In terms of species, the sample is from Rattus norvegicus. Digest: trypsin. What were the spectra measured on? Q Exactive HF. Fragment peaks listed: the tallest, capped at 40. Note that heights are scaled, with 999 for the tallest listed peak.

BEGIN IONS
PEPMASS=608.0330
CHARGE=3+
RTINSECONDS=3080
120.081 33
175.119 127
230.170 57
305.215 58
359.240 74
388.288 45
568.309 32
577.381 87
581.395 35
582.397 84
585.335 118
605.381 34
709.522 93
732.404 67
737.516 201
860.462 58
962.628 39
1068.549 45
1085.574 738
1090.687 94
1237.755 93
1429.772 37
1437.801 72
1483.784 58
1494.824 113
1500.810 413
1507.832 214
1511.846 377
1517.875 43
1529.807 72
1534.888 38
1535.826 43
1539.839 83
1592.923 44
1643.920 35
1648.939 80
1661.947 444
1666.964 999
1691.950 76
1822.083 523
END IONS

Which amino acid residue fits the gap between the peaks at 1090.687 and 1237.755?
It works out to 147.068, which fits phenylalanine (F) (residue mass 147.068).

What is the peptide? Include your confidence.
[+304.2071]-K[+304.2071]PQQFPEALR [99%]

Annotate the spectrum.
y9 (1085.574) | prec (1822.083) | b1 (737.516) | y1 (175.119) | y5 (585.335) | b4 (1090.687) | a1 (709.522) | b5 (1237.755) | y3 (359.240) | y6 (732.404) | y7 (860.462) | tag ion (305.215) | y9-NH3 (1068.549) | b8-NH3 (1517.875) | b3 (962.628) | b8 (1534.888) | Imm-F (120.081) | y5-NH3 (568.309)

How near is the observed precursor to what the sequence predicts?
Theory gives m/z 608.0325; the error is then +0.8 ppm.

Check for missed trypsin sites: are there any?
Missed sites: 0.

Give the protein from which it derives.
Integrin subunit alpha D (Itgam, A0A0G2K4L8), residues 133 to 142 (other genes whose proteins hold it: 1).